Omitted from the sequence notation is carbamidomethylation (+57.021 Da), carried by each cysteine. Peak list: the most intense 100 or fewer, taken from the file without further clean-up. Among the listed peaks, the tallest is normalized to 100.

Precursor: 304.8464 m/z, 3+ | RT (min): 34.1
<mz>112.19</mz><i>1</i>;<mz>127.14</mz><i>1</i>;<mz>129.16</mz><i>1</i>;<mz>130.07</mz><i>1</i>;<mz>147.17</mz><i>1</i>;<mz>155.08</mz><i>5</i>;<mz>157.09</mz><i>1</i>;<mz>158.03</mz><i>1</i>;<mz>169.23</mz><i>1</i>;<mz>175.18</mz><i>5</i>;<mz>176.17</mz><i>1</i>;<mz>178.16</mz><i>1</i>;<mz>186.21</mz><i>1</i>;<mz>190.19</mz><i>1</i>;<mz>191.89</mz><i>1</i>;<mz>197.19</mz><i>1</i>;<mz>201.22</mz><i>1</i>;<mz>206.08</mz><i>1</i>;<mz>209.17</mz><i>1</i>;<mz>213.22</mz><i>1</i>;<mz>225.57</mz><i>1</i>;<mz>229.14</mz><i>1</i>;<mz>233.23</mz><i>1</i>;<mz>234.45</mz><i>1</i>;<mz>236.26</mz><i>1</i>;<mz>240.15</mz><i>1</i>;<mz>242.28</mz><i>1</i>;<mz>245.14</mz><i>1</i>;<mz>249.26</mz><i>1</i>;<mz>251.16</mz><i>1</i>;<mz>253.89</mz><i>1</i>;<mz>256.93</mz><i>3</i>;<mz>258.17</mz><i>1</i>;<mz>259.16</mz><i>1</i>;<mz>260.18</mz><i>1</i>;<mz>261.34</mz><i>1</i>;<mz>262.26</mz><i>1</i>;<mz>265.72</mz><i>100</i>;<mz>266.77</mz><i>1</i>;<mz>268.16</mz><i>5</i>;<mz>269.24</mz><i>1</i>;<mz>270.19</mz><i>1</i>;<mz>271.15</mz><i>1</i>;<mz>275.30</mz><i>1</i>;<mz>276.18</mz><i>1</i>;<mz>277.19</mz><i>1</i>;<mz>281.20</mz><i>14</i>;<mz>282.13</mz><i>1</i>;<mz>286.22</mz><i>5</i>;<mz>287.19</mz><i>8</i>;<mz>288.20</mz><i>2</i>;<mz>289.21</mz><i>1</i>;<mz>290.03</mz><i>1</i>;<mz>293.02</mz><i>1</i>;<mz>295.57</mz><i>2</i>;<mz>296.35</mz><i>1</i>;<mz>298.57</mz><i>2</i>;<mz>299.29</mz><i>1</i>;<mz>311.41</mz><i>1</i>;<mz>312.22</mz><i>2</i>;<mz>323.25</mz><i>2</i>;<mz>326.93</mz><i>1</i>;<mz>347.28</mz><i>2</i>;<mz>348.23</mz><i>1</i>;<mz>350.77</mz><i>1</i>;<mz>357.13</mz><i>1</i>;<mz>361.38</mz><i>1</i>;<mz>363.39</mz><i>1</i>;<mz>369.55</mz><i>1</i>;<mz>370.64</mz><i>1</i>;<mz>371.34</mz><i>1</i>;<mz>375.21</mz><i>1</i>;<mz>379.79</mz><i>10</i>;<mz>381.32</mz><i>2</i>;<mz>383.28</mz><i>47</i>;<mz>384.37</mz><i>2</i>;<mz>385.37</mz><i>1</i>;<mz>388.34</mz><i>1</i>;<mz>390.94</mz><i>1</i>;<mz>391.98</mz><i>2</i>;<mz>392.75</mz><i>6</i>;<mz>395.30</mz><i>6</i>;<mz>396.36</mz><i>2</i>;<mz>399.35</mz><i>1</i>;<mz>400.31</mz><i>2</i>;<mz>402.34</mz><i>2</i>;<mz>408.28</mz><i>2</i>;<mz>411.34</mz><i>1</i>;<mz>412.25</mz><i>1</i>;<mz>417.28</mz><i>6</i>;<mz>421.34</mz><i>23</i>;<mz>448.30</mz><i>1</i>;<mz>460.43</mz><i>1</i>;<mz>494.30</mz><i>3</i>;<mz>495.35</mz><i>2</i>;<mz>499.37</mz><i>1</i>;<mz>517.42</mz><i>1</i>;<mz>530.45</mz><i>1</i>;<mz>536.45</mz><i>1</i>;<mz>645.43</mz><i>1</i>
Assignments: y1 155.08; b5^2+ 265.72; y2 268.16; b6^2+ 323.25; b7^2+ 379.79; y3 383.28; y3 isotope 384.37; y6^2+ 392.75
Top candidate: GAHQK(+8)DLK(+8)
Posterior probability: 85%
Lower-ranked matches: none of these (prob. 15%)
Calculated mass: 911.5160 Da
From protein: Alpha,alpha-phosphotrehalase (TMSFP482_04170, A0A5S9ETC3)
Measured neutral mass: 911.517 Da

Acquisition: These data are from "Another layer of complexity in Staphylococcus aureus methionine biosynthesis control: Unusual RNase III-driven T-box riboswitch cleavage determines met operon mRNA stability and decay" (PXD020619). Organism of origin: Staphylococcus aureus subsp. aureus str. Newman. Proteins were digested with trypsin. Fragmentation used: CID. Fragment masses are of low resolution, good to about 0.5 m/z.